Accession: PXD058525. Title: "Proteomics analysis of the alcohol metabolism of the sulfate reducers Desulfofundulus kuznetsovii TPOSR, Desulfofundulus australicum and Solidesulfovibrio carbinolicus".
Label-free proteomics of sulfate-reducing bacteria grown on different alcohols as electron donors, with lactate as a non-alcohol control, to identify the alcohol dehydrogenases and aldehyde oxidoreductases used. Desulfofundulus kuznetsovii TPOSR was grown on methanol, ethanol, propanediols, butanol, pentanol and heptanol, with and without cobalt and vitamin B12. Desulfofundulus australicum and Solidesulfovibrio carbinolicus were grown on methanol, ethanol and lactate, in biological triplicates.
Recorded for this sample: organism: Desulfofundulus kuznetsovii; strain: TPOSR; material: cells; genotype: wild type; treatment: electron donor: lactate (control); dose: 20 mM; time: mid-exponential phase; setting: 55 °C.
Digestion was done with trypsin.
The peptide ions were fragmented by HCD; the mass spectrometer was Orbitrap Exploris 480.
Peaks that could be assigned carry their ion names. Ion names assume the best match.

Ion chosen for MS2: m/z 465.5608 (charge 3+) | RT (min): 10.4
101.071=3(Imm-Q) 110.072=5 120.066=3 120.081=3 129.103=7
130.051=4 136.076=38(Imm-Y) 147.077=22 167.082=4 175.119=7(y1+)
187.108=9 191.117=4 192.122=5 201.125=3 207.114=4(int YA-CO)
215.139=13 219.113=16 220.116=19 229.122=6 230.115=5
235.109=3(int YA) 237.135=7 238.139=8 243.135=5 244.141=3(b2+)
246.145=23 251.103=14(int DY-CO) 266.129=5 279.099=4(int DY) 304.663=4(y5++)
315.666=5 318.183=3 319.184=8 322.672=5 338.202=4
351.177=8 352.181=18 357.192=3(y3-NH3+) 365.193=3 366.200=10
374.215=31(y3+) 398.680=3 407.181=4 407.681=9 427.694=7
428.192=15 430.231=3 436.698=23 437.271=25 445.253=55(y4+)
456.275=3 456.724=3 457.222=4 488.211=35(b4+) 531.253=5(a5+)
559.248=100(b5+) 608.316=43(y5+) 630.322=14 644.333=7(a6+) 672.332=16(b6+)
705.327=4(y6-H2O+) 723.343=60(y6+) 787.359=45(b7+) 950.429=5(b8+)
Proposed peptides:
1. SREDAIDYAQAR (prob. 99%)
Mods: none
Formula: C57H91N19O22
Theoretical neutral mass: 1393.6586 Da
Precursor mass error: +1.4 ppm
Matched intensity: 58%
Bonds covered: 8 of 11
Protein: Argininosuccinate synthase (argG, A0A1M6J1U4)
Measured neutral mass: 1393.661 Da